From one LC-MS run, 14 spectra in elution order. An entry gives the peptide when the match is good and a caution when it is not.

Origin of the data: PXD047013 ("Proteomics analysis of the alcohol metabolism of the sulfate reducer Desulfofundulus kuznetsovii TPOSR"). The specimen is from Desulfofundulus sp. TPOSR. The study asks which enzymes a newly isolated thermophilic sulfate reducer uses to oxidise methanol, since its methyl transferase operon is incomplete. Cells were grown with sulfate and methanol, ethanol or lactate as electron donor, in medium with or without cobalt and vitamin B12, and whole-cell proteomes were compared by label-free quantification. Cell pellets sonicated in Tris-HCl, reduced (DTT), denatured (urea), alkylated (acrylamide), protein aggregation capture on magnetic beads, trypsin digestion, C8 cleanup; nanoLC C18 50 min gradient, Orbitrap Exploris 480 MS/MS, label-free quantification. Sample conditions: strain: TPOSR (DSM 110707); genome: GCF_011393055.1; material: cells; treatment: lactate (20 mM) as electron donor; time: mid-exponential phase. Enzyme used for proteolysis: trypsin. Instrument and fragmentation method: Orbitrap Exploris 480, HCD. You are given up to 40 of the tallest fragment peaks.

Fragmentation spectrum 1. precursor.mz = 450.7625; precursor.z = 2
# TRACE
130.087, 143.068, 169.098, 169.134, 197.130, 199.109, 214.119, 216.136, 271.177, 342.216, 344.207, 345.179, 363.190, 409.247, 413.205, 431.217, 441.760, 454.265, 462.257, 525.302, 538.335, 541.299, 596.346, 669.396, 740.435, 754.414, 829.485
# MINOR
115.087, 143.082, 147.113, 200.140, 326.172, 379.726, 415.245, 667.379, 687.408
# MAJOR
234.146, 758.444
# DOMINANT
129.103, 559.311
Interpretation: AAAKPVESK
Confidence: high
Fragment ions:
ion	m/z
y1 +K	147.113
y2 +S	234.146
y3 +E	363.190
y4 +V	462.257
y5 +P	559.311
y6 +K	687.408
y6^2+	344.207
y7 +A	758.444
y7^2+	379.726
y8 +A	829.485
y8^2+	415.245
b2 +AA	143.082
b3 +A	214.119
b4 +K	342.216
b6 +PV	538.335
b7 +E	667.379
b8 +S	754.414
y1-18	129.103
y1-17	130.087
y2-18	216.136
y3-18	345.179
y5-18	541.299
y6-18	669.396
y7-18	740.435
a2	115.087
precursor-18^2+	441.760
int. PV-28	169.134
int. PV	197.130
int. AK	200.140
int. AAK	271.177
int. PVE	326.172
int. PVES	413.205
int. KPVE	454.265

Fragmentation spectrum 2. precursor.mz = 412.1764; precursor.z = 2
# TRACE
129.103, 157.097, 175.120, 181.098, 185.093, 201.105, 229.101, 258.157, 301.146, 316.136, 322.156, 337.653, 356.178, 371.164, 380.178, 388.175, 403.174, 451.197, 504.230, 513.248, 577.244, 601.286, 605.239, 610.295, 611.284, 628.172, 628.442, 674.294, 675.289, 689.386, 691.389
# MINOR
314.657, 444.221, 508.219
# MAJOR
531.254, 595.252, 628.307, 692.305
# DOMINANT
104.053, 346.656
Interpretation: MPSGEM[+15.9949]R
Confidence: high
Fragment ions:
ion	m/z
y1 +R	175.120
y2 +M[+15.9949]	322.156
y3 +E	451.197
y4 +G	508.219
y5 +S	595.252
y6 +P	692.305
y6^2+	346.656
b2 +MP	229.101
b3 +S	316.136
y2-64	258.157
y4-64	444.221
y5-64	531.254
y5-18	577.244
y6-64	628.307
y6-18	674.294
y6-64^2+	314.657
y6-18^2+	337.653
a2	201.105
precursor-64^2+	380.178
precursor-18^2+	403.174
int. PS-28	157.097
int. PS	185.093
Imm-M	104.053

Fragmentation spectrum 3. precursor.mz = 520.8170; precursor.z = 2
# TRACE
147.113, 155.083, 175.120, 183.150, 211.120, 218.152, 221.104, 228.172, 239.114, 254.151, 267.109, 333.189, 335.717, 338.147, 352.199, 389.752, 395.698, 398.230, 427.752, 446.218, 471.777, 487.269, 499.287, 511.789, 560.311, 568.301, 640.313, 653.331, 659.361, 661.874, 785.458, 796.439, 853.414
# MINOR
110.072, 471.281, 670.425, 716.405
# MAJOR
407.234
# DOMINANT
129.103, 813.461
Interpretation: VKPGVNLGTR
Confidence: high
Fragment ions:
ion	m/z
y1 +R	175.120
y3 +GT	333.189
y5 +NL	560.311
y7 +GV	716.405
y8 +P	813.461
y8^2+	407.234
y9^2+ +K	471.281
b2 +VK	228.172
y8-17	796.439
y8-18^2+	398.230
int. PG	155.083
int. PGV	254.151

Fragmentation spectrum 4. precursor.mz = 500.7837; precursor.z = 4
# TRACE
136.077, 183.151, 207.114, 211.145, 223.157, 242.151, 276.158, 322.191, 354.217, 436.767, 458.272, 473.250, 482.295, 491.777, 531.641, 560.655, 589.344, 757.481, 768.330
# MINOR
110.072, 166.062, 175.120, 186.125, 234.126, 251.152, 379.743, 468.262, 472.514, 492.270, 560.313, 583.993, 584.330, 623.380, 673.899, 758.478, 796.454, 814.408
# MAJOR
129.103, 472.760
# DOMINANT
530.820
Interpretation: LHASSGTTGKPIVVGYTRR
Confidence: fairly high
Fragment ions:
ion	m/z
y1 +R	175.120
y8^2+	482.295
y9^2+ +P	530.820
y9^3+	354.217
y11^2+ +GK	623.380
y12^2+ +T	673.899
y15^2+ +SGT	796.454
y16^3+ +S	560.313
y17^3+ +A	583.993
y18^4+ +H	472.514
b2 +LH	251.152
b3 +A	322.191
a2	223.157
int. PI-28	183.151
int. GK	186.125
int. PI	211.145
Imm-H	110.072
Imm-Y	136.077
y17^3+ isotope	584.330

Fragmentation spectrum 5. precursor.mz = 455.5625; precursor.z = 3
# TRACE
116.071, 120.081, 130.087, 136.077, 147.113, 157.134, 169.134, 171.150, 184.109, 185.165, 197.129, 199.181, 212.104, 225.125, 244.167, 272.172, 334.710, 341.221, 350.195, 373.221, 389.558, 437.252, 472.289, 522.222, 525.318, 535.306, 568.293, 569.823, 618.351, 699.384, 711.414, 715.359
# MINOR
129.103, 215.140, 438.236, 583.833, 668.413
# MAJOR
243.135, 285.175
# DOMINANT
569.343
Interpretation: TRFYFKDMEK
Confidence: fairly high
Fragment ions:
ion	m/z
y1 +K	147.113
y4 +DME	522.222
b4	568.293
b5 +F	715.359
y1-18	129.103
y1-17	130.087
Imm-F	120.081
Imm-Y	136.077

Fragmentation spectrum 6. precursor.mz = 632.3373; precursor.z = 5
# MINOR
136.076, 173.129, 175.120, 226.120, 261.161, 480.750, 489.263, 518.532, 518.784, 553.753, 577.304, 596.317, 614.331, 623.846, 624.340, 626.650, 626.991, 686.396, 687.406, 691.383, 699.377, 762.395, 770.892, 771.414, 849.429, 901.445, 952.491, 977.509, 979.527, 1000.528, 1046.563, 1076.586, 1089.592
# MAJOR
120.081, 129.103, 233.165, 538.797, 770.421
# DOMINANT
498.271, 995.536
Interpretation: IFYKYEGVSPAGSHKLNTAVPQAYFNKK
Confidence: low
Fragment ions:
ion	m/z
y5	699.377
y6 +A	770.421
y8 +PQ	995.536
y8^2+	498.271
b2 +IF	261.161
b7	901.445
b8 +V	1000.528
y1-18	129.103
a2	233.165
int. PQ	226.120
Imm-F	120.081
Imm-Y	136.076

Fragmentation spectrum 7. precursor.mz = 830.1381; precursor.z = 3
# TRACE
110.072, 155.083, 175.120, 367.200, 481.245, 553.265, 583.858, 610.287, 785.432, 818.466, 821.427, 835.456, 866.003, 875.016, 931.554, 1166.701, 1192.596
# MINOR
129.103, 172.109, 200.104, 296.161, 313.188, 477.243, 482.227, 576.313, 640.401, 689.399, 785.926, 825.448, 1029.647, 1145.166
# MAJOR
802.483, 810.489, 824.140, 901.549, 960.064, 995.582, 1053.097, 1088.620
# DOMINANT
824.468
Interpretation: QALADAGLEPKDIHKVILVGGSTR
Confidence: low
Not ruled out: QALADAGLEPKDIHKVLLVGGSTR - low
Leucine and isoleucine cannot be told apart here.
Fragment ions for the first candidate:
ion	m/z
y1 +R	175.120
y5	477.243
y6 +V	576.313
y7 +L	689.399
y8 +I	802.483
y9 +V	901.549
y10 +K	1029.647
y11 +H	1166.701
y11^2+	583.858
y12^2+ +I	640.401
y15^2+ +PKD	810.489
y16^2+ +E	875.016
y17^2+ +L	931.554
y18^2+ +G	960.064
y19^2+ +A	995.582
y20^2+ +D	1053.097
y21^2+ +A	1088.620
y22^2+ +L	1145.166
b2 +QA	200.104
b3 +L	313.188
y16-18^2+	866.003
b3-17	296.161
b4-17	367.200
b5-18	481.245
b5-17	482.227
b6-17	553.265
b7-17	610.287
b12-17	1192.596
b15-18^2+	785.432
b15-17^2+	785.926
b16-17^2+	835.456
a2	172.109
precursor-18^3+	824.140
precursor-17^3+	824.468
Imm-H	110.072

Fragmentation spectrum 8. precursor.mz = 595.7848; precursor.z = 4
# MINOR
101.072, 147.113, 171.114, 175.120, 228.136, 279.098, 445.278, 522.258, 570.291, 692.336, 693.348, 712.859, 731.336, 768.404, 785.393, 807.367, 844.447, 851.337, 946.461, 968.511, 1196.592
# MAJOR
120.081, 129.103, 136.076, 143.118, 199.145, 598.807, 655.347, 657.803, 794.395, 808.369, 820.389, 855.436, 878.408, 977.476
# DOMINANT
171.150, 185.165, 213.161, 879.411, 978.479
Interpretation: GEKAREAEEAGADFVGAEDMVAK
Confidence: low
Fragment ions:
ion	m/z
y1 +K	147.113
y6	692.336
y8 +GA	820.389
b13^2+	657.803
b14^2+ +F	731.336
y1-18	129.103
Imm-F	120.081

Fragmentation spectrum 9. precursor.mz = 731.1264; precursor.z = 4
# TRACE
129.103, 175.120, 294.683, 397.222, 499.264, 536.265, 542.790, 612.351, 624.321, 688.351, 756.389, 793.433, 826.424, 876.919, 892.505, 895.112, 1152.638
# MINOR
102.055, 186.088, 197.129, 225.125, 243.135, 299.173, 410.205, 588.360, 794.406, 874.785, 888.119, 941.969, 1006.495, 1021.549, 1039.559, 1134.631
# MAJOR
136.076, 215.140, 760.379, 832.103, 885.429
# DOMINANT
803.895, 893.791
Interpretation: ELGQLNRVEIYSAGQYM[+15.9949]HLDGVTRR
Confidence: high
Fragment ions:
ion	m/z
y1 +R	175.120
y5	588.360
y5^2+	294.683
y13^2+	760.379
y14^2+ +S	803.895
y14^3+	536.265
y15^2+ +Y	885.429
y16^2+ +I	941.969
y17^2+ +E	1006.495
y19^3+ +RV	756.389
y20^3+ +N	794.406
y21^3+ +L	832.103
y22^3+ +Q	874.785
y23^3+ +G	893.791
b2 +EL	243.135
b9	1039.559
b10 +I	1152.638
y15-17^2+	876.919
b2-18	225.125
b4-18	410.205
b7-18	793.433
b7-18^2+	397.222
b8-18	892.505
b9-18	1021.549
b10-18	1134.631
a1	102.055
a2	215.140
int. GQ	186.088
int. LGQ	299.173
int. NRVE	499.264
Imm-Y	136.076

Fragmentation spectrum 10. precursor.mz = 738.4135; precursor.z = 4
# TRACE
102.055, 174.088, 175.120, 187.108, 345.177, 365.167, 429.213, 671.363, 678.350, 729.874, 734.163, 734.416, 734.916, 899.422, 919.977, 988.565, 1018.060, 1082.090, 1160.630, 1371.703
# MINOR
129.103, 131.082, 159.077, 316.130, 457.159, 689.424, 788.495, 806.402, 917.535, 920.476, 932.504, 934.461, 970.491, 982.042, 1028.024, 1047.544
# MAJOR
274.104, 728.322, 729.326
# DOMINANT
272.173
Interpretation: NSPVKVQIIDNVRGLDDVAEVDSKLVK
Confidence: low
Fragment ions:
ion	m/z
y6	689.424
y7 +V	788.495
y8 +E	917.535
y9 +A	988.565
b17^2+	932.504
b18^2+ +V	982.042
b20^2+ +AE	1082.090
y1-18	129.103
a2	174.088
precursor-17^4+	734.163
Imm-E	102.055
precursor-17^4+ isotope	734.416

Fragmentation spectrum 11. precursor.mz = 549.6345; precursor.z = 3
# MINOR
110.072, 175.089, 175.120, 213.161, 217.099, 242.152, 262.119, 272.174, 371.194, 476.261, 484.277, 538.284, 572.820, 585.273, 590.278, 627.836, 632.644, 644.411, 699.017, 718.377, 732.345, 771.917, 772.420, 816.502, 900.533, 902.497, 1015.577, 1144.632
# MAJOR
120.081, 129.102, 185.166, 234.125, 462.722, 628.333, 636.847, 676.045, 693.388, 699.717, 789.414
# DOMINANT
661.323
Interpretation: NFLQELIAKGEQEK
Confidence: high
Fragment ions:
ion	m/z
y5	590.278
y6 +K	718.377
y7 +A	789.414
y8 +I	902.497
y9 +L	1015.577
y10 +E	1144.632
y10^2+	572.820
y11^2+ +Q	636.847
y12^2+ +L	693.388
b2 +NF	262.119
y1-18	129.102
y11-18^2+	627.836
y11-17^2+	628.333
a2	234.125
int. LQ	242.152
int. LQE	371.194
int. LQEL	484.277
Imm-F	120.081

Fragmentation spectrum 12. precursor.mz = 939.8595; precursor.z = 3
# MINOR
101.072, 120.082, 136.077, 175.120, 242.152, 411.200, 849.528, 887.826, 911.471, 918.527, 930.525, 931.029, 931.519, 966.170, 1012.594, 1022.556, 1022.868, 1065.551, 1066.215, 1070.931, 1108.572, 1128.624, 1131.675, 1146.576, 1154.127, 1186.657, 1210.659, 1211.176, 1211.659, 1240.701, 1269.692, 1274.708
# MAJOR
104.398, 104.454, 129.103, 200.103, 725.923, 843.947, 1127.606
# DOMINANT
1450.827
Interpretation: GVIQIVDLRHPPTAQDVQLYQWLK
Confidence: low
Fragment ions:
ion	m/z
y14^2+	843.947
y19^2+	1154.127
y20^2+ +I	1210.659
y21^2+ +Q	1274.708
y22^3+ +I	887.826
b10	1131.675
b21^2+	1186.657
a2	129.103
Imm-Q	101.072
Imm-Y	136.077

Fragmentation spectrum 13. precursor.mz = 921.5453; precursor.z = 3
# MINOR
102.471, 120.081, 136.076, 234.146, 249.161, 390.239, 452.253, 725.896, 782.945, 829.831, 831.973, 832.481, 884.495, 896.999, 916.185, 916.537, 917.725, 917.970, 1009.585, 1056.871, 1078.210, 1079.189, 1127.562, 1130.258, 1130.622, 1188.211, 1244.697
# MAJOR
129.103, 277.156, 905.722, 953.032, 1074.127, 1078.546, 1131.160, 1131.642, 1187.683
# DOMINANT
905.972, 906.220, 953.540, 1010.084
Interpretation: LYILNKILEVIPAPRPELSPYAPR
Confidence: fairly high
Fragment ions:
ion	m/z
y13^2+	725.896
y15^2+ +VI	831.973
y17^2+ +LE	953.032
y18^2+ +I	1009.585
b2 +LY	277.156
b3 +I	390.239
a2	249.161
Imm-Y	136.076
y15^2+ isotope	832.481
y17^2+ isotope	953.540

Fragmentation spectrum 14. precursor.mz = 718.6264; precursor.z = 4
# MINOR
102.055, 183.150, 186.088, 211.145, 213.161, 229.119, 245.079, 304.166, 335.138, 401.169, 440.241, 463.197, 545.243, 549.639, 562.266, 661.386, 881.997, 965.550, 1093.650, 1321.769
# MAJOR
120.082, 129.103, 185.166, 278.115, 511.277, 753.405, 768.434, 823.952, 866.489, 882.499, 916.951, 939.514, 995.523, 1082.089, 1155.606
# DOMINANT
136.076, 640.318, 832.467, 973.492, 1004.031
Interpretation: YNGQVFGVEDVQDVVEKVLIEAGHAR
Confidence: high
Fragment ions:
ion	m/z
y4	440.241
y5 +A	511.277
y6 +E	640.318
y7 +I	753.405
y8 +L	866.489
y9 +V	965.550
y10 +K	1093.650
y12 +VE	1321.769
y12^2+	661.386
y14^2+ +DV	768.434
y15^2+ +Q	832.467
y16^2+ +V	881.997
y17^2+ +D	939.514
y18^2+ +E	1004.031
y20^2+ +GV	1082.089
y21^2+ +F	1155.606
b2 +YN	278.115
b3 +G	335.138
b4 +Q	463.197
b5 +V	562.266
y15-17^2+	823.952
y18-17^2+	995.523
b5-17	545.243
int. VL-28	185.166
int. GQ	186.088
int. VL	213.161
int. VE	229.119
int. ED	245.079
int. VFG	304.166
int. GVED	401.169
Imm-E	102.055
Imm-F	120.082
Imm-Y	136.076
y16^2+ isotope	882.499